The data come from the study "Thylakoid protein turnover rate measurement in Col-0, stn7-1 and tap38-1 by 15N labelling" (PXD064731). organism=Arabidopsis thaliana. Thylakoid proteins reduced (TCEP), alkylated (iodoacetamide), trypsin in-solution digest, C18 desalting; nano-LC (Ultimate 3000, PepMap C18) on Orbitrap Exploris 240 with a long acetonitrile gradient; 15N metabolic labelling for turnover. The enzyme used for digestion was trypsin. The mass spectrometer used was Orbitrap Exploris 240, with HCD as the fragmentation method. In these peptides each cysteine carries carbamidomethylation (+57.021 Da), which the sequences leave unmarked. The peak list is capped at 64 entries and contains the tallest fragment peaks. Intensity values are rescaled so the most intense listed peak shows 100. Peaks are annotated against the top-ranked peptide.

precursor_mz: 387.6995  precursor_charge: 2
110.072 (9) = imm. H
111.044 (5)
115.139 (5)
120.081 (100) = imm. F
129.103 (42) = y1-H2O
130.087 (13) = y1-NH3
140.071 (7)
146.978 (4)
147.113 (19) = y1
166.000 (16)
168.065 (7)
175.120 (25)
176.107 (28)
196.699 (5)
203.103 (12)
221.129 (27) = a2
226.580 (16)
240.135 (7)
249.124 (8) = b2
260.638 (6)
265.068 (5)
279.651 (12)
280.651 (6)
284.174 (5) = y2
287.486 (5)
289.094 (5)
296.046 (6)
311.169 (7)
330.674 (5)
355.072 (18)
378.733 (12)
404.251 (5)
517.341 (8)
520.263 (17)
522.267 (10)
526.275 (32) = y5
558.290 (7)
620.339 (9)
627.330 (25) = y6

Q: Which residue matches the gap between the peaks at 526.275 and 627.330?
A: The gap is 101.055, which matches threonine (T), residue mass 101.048.

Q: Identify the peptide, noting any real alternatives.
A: FTGQGHK
Posterior probability: 90%

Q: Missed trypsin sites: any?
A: No, none.